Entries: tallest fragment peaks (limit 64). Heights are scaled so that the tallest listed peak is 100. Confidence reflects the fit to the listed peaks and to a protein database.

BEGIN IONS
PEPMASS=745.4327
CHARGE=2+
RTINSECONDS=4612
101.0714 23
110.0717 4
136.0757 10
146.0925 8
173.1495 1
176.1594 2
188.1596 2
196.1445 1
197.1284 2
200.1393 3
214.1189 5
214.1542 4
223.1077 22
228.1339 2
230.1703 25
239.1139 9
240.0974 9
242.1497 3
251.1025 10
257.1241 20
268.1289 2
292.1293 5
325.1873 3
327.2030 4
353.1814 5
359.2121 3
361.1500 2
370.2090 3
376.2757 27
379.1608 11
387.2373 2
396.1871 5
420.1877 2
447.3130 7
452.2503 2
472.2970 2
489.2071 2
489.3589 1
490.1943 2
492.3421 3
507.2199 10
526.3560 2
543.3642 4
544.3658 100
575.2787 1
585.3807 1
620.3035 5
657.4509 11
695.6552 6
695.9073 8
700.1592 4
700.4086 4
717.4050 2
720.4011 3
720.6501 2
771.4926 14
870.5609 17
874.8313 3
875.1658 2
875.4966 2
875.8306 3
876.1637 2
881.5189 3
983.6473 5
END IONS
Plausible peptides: {"SYQQIVNIPAK(tmt)": "high, 99%"}
Modified residues: a TMT 6/10/11-plex tag on K11; Elemental formula: C65[13C]4H113N16[15N]O19; Calculated mass: 1488.8503 Da; Error: +0.4 ppm; Explained intensity: 76%; Protein: Complement C3 (C3, A0A8C0NYP3); Location: 931-941; Measured neutral mass: 1488.851 Da; Stretches of unproven order: S1-Y2
Marked peaks:
544.3658 y3
376.2757 y1
230.1703 whole tag
101.0714 immonium Q
223.1077 a2
257.1241 internal-QQ
870.5609 y6
771.4926 y5
379.1608 b3
657.4509 y4
507.2199 b4
251.1025 b2
136.0757 immonium Y
447.3130 y2
214.1189 internal-VN
292.1293 internal-YQ
620.3035 b5
983.6473 y7
327.2030 internal-IVN
214.1542 internal-QI-CO
325.1873 internal-NIP
242.1497 internal-QI
370.2090 internal-QQI
200.1393 internal-NI-CO
420.1877 internal-YQQ
228.1339 internal-NI
490.1943 b4-NH3
489.2071 b4-H2O
526.3560 y3-H2O
361.1500 b3-H2O

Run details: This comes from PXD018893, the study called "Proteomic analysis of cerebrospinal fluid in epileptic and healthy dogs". The origin of the sample is Canis lupus familiaris. Cerebrospinal fluid proteomes of healthy dogs, dogs with idiopathic epilepsy with or without antiepileptic medication, and dogs with seizures due to structural brain abnormalities were compared. Individual samples were TMT-labelled and multiplexed with a pooled internal standard. Conditions of this sample: material: cerebrospinal fluid. Enzyme: trypsin. MS instrument: Q Exactive Plus.